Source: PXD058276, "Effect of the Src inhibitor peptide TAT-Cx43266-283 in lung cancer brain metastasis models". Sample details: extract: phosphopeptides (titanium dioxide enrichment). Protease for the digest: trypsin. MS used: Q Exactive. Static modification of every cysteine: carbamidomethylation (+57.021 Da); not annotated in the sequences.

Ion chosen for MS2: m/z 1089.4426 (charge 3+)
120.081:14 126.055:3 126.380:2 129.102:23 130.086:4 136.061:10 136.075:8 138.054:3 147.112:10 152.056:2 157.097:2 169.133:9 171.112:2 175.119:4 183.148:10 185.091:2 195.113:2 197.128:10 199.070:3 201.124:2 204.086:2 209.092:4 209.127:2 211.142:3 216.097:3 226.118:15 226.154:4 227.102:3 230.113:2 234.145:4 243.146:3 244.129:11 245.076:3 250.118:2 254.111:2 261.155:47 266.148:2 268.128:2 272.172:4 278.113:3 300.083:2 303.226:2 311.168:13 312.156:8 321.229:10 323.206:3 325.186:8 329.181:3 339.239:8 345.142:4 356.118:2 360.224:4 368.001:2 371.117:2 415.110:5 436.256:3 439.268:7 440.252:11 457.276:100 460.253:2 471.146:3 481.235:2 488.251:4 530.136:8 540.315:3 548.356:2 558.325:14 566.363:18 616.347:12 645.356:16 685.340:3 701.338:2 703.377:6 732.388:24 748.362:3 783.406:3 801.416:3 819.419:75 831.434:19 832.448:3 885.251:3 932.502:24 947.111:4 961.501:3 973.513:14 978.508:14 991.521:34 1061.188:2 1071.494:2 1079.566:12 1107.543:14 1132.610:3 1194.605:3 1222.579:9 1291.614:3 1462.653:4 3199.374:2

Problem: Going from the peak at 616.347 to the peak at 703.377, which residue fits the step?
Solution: The difference is 87.030, which corresponds to serine (S), residue mass 87.032.

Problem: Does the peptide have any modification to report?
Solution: Modified: yes (phosphorylation on S11 and phosphorylation on S15).

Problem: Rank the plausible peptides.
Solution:
#1 KPINYSQFEDS[Phospho]GNDS[Phospho]DDDFISSSTPVNK (0.99)

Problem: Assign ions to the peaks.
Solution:
120.081 → imm F
129.102 → y1-H2O
130.086 → y1-NH3
136.075 → imm Y
147.112 → y1
169.133 → internal PV-CO
183.148 → internal PI-CO
197.128 → internal PV
201.124 → internal IS
209.127 → b2-NH3
211.142 → internal PI
216.097 → internal SQ
226.154 → b2
243.146 → y2-H2O
244.129 → y2-NH3
245.076 → internal ED
250.118 → internal NY-CO
261.155 → y2
278.113 → internal NY
321.229 → b3-H2O
325.186 → internal PIN
339.239 → b3
360.224 → y3
436.256 → b4-NH3
439.268 → y4-H2O
440.252 → y4-NH3
457.276 → y4
481.235 → b8-NH3++
488.251 → internal PINY
540.315 → y5-H2O
558.325 → y5
616.347 → b5
645.356 → y6
703.377 → b6
732.388 → y7
801.416 → y8-H2O
819.419 → y8
831.434 → b7
932.502 → y9
978.508 → b8
1079.566 → y10
1107.543 → b9
1194.605 → y11
1222.579 → b10
1462.653 → b13-H3PO4